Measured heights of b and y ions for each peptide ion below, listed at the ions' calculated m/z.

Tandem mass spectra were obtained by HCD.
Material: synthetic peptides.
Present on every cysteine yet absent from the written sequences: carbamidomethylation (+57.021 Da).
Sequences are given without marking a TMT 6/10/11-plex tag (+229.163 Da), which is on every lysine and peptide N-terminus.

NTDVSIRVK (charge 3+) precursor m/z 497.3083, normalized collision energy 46
344.213 17 b1
372.768 3 y4++
376.276 41 y1
416.284 3 y5++
445.261 15 b2
465.819 20 y6++
475.344 34 y2
508.290 5 b7++
523.332 1 y7++
560.288 100 b3
573.856 1 y8++
659.356 22 b4
746.388 23 b5
831.561 2 y5
859.472 4 b6
1045.657 1 y7

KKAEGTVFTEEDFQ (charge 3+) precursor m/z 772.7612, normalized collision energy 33
147.076 73 y1
294.145 32 y2
294.218 3 b1++
409.172 2 y3
472.847 3 b2++
508.365 3 b3++
572.886 14 b4++
587.428 4 b1
601.397 3 b5++
651.921 23 b6++
701.455 41 b7++
774.990 39 b8++
825.513 19 b9++
890.035 22 b10++
954.556 17 b11++
1012.069 100 b12++
1085.604 8 b13++

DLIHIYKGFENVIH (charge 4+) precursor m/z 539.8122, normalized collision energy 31
156.077 96 y1
269.161 15 y2
345.197 4 b1
354.716 67 b4++
411.258 15 b5++
447.948 15 b7+++
458.281 15 b2
466.955 4 b8+++
482.272 2 y4
492.789 4 b6++
515.978 8 b9+++
529.294 17 y11+++
558.992 17 b10+++
571.365 40 b3
586.835 12 y8++
597.006 100 b11+++
630.029 90 b12+++
667.724 23 b13+++
668.367 48 y9++
671.418 4 b7++
708.424 15 b4
724.909 25 y10++
773.463 2 b9++
793.438 6 y11++
815.405 4 y7
895.006 10 b11++
944.540 10 b12++

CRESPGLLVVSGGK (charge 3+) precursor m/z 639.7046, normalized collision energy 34
273.655 1 b2++
289.179 2 y4++
338.176 3 b3++
338.713 1 y5++
376.276 4 y1
381.692 3 b4++
433.297 11 y2
458.729 7 b6++
490.319 37 y3
515.271 36 b7++
571.813 100 b8++
577.351 90 y4
621.347 96 b9++
670.882 41 b10++
676.419 53 y5
714.398 13 b11++
742.908 2 b12++
762.377 1 b4
775.488 14 y6
888.572 2 y7
1029.535 5 b7
1142.619 5 b8
1241.687 3 b9

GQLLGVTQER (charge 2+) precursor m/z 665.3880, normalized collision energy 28
175.119 100 y1
287.192 21 b1
415.250 40 b2
432.220 11 y3
528.334 42 b3
533.268 15 y4
641.418 53 b4
689.358 58 y6
698.440 33 b5
797.508 58 b6
802.442 30 y7
898.556 18 b7
915.526 21 y8
1043.584 11 y9
1155.657 37 b9

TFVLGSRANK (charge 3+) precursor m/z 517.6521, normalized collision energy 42
331.218 40 b1
359.232 4 y4++
376.276 55 y1
402.748 4 y5++
431.259 8 y6++
478.286 88 b2
487.801 16 y7++
490.319 53 y2
495.800 14 b7++
531.319 3 b8++
537.335 11 y8++
561.356 63 y3
577.355 100 b3
588.340 12 b9++
610.869 29 y9++
690.439 36 b4
747.460 20 b5
834.492 9 b6
861.510 8 y6
974.594 9 y7

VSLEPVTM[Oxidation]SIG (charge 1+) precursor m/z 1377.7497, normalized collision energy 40
329.239 55 b1
416.271 100 b2
529.355 43 b3
658.397 60 b4
755.450 16 b5
854.518 6 b6
955.566 2 b7

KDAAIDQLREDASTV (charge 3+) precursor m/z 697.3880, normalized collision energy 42
118.086 8 y1
219.134 12 y2
294.218 5 b1++
351.731 100 b2++
387.250 27 b3++
422.768 32 b4++
479.310 12 b5++
536.824 55 b6++
587.428 2 b1
600.853 30 b7++
657.395 7 b8++
702.455 8 b2
777.374 2 y7
844.529 4 b4
857.480 5 b11++
890.458 2 y8
892.999 1 b12++
957.613 1 b5
1018.516 10 y9
1072.640 5 b6
1133.543 4 y10
1200.699 1 b7
1246.627 2 y11
1317.664 2 y12
1388.702 5 y13
1503.729 1 y14